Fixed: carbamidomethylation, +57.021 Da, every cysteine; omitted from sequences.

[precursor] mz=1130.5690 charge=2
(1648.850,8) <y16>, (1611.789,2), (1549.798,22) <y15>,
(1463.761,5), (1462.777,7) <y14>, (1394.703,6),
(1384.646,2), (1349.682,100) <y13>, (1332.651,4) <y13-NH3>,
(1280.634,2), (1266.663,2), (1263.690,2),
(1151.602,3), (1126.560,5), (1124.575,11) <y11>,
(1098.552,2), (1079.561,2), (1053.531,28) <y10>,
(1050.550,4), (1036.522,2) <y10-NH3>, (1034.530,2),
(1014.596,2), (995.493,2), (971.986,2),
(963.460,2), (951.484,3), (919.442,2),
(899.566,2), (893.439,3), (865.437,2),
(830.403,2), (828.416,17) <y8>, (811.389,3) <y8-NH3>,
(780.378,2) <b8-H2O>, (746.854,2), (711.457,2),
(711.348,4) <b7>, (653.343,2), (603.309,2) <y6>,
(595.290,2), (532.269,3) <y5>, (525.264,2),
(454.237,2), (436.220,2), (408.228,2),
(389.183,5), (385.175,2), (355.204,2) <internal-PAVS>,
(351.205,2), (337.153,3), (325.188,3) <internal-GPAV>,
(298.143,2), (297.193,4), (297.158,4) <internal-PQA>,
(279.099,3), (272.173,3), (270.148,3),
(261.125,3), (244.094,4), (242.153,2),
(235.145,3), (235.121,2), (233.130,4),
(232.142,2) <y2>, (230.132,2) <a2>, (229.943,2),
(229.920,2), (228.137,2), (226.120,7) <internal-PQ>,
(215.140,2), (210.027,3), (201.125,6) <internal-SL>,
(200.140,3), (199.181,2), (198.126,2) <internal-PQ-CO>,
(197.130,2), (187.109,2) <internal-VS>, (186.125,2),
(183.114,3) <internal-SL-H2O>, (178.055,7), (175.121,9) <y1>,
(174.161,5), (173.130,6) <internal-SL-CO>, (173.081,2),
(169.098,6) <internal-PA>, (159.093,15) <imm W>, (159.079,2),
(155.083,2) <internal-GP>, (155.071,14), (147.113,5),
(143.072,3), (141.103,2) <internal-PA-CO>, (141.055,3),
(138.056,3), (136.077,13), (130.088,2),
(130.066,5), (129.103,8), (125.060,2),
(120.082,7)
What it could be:
#1 WAEGPAVSLPQAPQPQAGGWGR	secure, 99%
Monoisotopic mass: 2259.1185 Da | Mass error: +2.2 ppm | Bonds covered: 11 of 21 | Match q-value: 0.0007 | Residues the ladder does not order: W1-A6, P10-Q11, P13-Q14, P15-Q16, G18-W20

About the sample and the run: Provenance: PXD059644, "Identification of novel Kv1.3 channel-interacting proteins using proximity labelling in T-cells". The sample was sourced from Homo sapiens. Sample details: strain: Jurkat clone E6-1; material: cells; medium: RPMI-1640 with 10% FBS. For digestion, trypsin was used. What were the spectra measured on? Q Exactive. Where isotope peaks gave a fragment's charge, it was converted to its singly charged m/z.